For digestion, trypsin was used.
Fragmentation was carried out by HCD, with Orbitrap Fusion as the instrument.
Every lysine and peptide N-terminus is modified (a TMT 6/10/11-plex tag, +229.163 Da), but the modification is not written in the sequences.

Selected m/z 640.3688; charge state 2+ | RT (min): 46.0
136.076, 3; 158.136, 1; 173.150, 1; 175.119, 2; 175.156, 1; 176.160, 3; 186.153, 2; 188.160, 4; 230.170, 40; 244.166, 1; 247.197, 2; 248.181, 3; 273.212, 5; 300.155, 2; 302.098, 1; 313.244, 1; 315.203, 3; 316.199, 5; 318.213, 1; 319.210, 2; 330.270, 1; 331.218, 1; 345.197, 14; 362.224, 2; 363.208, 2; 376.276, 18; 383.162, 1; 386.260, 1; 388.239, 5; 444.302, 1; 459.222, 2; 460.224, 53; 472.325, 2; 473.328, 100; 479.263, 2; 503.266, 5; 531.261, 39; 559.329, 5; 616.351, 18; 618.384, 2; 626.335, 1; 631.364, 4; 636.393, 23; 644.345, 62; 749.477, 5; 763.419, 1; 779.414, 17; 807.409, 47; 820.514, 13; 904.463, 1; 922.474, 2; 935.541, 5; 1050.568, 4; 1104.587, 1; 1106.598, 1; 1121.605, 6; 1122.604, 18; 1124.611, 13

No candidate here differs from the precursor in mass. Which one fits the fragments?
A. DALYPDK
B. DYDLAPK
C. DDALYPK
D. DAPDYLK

The answer is C, DDALYPK.

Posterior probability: 99%
Ion assignments:
  136.076 immonium Y
  230.170 intact tag
  300.155 int DAL
  345.197 b(1)
  376.276 y(1)
  460.224 b(2)
  473.328 y(2)
  503.266 a(3)
  531.261 b(3)
  616.351 a(4)
  618.384 y(3)-H2O
  626.335 b(4)-H2O
  631.364 parent-H2O^2
  636.393 y(3)
  644.345 b(4)
  749.477 y(4)
  779.414 a(5)
  807.409 b(5)
  820.514 y(5)
  904.463 b(6)
  935.541 y(6)